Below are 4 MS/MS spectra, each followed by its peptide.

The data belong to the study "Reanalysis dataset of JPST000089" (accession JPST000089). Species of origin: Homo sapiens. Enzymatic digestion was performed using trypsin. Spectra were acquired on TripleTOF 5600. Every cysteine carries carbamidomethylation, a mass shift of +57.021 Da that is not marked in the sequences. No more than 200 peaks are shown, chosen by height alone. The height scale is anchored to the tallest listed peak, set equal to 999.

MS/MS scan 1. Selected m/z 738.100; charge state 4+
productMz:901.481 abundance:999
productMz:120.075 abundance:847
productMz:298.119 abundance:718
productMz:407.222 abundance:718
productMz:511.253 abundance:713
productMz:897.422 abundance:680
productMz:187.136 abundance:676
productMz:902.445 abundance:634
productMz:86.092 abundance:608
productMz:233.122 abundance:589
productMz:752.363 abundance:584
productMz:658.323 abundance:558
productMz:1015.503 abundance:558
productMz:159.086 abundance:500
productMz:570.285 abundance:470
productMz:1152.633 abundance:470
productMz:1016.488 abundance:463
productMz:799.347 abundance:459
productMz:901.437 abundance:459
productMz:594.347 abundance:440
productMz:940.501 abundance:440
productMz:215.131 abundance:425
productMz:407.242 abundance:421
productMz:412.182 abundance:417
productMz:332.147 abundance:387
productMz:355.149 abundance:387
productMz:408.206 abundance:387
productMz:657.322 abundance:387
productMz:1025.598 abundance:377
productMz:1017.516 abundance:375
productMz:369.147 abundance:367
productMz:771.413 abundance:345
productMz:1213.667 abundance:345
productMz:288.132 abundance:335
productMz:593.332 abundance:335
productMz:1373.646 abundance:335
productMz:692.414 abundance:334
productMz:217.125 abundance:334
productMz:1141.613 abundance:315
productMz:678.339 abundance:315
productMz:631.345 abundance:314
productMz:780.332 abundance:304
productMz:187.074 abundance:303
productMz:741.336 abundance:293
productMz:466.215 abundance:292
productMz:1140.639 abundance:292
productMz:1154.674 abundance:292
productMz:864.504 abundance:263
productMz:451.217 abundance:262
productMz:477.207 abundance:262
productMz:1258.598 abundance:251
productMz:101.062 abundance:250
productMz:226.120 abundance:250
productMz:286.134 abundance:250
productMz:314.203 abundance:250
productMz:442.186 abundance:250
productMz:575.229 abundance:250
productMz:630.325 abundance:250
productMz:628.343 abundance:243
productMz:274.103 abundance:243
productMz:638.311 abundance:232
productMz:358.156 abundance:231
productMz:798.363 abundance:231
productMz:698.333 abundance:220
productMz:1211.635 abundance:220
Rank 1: EWAPGAEGVFLTGDFNGWNPFSYPYK - 0.90
Protein's organism: Homo sapiens
Ions assigned: a2 at 288.132; b2-H2O at 298.119; b3-H2O at 369.147; y3 at 407.222; y7(2+) at 451.217; b4-H2O at 466.215; y4 at 570.285; y5 at 657.322; b8-H2O at 780.332; b9 at 897.422; y7 at 901.437; y8 at 1015.503; b12 at 1258.598

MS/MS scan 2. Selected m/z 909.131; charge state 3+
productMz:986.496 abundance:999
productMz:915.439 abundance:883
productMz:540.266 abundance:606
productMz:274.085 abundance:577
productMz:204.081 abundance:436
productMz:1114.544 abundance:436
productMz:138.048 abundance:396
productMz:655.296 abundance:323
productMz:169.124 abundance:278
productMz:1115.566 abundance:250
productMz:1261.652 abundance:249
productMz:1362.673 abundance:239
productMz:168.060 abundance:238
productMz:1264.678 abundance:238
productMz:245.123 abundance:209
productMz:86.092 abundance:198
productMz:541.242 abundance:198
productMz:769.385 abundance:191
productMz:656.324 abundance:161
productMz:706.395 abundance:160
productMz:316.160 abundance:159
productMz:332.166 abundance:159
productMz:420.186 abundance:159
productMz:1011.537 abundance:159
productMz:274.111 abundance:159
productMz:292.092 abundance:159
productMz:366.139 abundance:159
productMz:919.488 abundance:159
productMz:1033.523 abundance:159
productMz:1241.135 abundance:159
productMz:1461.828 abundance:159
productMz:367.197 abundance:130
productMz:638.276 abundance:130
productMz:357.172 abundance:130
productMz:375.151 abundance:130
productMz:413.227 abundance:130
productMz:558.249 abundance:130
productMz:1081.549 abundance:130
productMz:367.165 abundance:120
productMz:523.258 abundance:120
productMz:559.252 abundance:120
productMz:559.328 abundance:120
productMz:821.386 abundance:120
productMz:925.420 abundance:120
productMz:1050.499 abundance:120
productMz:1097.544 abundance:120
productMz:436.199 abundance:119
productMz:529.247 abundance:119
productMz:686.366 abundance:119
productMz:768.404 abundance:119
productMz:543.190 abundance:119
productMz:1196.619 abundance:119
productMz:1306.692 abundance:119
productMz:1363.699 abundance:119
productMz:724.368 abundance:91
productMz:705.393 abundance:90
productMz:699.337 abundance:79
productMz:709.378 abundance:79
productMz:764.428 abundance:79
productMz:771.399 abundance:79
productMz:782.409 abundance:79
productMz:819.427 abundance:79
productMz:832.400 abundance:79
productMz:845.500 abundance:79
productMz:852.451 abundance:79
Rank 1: IMSLVDPNHSGLVTFQAFIDFMSR - 0.90
Protein's organism: Homo sapiens
Ions assigned: y2-NH3 at 245.123; b3 at 332.166; internal PNHS at 436.199; internal FIDF at 523.258; y4 at 540.266; y5-NH3 at 638.276; y5 at 655.296; b14-NH3(2+) at 724.368; b8-H2O at 852.451; y7 at 915.439; y8 at 986.496; y9 at 1114.544; y22(2+) at 1241.135; y11 at 1362.673; b13 at 1363.699

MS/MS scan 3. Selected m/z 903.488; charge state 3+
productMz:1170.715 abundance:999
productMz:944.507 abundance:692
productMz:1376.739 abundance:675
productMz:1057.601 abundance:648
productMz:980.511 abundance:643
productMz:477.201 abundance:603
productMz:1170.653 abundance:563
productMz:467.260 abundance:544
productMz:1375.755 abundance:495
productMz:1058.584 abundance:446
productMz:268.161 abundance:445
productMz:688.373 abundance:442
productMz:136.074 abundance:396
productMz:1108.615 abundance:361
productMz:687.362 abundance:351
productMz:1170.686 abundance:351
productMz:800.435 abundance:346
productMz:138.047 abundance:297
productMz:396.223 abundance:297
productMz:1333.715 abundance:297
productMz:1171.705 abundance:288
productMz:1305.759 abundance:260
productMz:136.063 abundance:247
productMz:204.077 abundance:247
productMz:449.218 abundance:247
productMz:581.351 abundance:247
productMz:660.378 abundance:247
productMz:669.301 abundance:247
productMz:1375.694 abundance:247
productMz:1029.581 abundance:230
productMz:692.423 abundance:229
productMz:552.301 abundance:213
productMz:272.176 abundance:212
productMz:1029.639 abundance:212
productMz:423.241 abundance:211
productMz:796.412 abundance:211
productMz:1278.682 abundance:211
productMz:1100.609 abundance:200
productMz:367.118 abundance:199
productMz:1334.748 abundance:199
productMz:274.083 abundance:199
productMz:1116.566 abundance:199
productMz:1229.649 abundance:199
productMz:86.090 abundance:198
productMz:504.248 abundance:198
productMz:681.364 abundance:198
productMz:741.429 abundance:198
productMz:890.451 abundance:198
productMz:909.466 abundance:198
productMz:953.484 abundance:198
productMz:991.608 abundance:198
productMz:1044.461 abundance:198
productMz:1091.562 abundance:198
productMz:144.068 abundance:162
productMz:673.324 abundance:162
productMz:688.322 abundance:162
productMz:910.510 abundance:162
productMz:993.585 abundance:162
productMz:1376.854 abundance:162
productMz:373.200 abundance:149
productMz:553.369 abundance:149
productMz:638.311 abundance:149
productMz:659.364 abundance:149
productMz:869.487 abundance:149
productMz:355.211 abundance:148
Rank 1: (-17.03)-QVEHPLLSGLLYPGLQALDEEYLK - 0.90
Protein's organism: Homo sapiens
Ions assigned: immonium Y at 136.074; a4 at 449.218; b4 at 477.201; y4 at 552.301; y12(2+) at 688.373; b7 at 800.435; y7 at 909.466; y8 at 980.511; b11 at 1170.653; y11 at 1278.682; b12 at 1333.715; y12 at 1375.694

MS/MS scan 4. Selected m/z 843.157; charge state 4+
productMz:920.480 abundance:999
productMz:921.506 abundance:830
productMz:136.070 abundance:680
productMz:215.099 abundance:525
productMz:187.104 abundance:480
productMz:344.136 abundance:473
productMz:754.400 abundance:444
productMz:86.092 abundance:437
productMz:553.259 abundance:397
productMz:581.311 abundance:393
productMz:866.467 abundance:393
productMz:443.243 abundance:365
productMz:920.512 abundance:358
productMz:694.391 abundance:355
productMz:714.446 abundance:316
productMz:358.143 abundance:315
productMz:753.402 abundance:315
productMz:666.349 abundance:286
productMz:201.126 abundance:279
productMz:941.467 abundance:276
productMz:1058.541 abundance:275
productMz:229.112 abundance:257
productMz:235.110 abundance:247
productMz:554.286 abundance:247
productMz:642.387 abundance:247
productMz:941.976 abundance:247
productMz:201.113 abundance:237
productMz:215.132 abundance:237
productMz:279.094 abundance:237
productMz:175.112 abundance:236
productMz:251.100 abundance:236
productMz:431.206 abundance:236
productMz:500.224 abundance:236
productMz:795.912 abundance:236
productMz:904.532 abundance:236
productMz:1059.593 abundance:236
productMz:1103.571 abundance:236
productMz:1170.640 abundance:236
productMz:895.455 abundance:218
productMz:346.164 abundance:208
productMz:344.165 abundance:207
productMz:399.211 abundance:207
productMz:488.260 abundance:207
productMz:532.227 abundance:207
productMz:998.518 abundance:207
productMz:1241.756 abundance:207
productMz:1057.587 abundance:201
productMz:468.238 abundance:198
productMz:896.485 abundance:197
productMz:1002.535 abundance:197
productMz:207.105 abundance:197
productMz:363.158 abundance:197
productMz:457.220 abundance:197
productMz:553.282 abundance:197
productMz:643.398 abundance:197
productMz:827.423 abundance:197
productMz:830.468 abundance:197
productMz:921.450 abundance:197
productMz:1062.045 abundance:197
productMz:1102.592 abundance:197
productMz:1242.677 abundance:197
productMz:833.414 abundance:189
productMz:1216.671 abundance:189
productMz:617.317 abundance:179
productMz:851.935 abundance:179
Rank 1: DVEVYGFDYDYTLAQYADALHPEIFSTAR - 0.90
Protein's organism: Homo sapiens
Ions assigned: a2 at 187.104; b2 at 215.099; y5 at 581.311; y6 at 694.391; y14(2+) at 795.912; y16(2+) at 895.455; y8 at 920.480; y18(2+) at 1002.535; y10 at 1170.640